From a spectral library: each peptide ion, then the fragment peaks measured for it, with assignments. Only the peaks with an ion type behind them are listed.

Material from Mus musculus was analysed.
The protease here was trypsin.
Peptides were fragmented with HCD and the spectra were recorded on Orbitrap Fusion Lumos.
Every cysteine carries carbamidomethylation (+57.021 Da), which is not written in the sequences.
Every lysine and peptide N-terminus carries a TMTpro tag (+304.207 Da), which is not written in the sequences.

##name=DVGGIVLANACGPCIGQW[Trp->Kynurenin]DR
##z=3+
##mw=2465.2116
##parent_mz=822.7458
mz | RelativeIntensity % | Ion
158.093 | 4 | y1-NH3+
175.119 | 19 | y1+
186.087 | 9 | AN internal
257.124 | 5 | ANA internal
258.091 | 6 | PC internal
290.146 | 5 | y2+
299.171 | 4 | LAN internal
315.112 | 7 | CGP internal
420.241 | 12 | b1+
463.193 | 7 | y3-NH3+
480.220 | 7 | y3+
518.239 | 4 | y8++
518.739 | 4 | y8++ iso1
519.310 | 8 | b2+
576.333 | 5 | b3+
633.353 | 58 | b4+
665.301 | 36 | y5+
718.442 | 15 | a5+
746.437 | 100 | b5+
778.384 | 11 | y6+
817.512 | 5 | a6+
845.506 | 68 | b6+
938.414 | 6 | y7+
958.589 | 17 | b7+
1029.629 | 9 | b8+
1035.467 | 19 | y8+
1092.490 | 34 | y9+
1252.520 | 27 | y10+
1323.554 | 9 | y11+
1437.599 | 8 | y12+
1438.602 | 10 | y12+ iso1
1508.628 | 5 | y13+
1509.639 | 5 | y13+ iso1
Confidence: fairly confident, 90%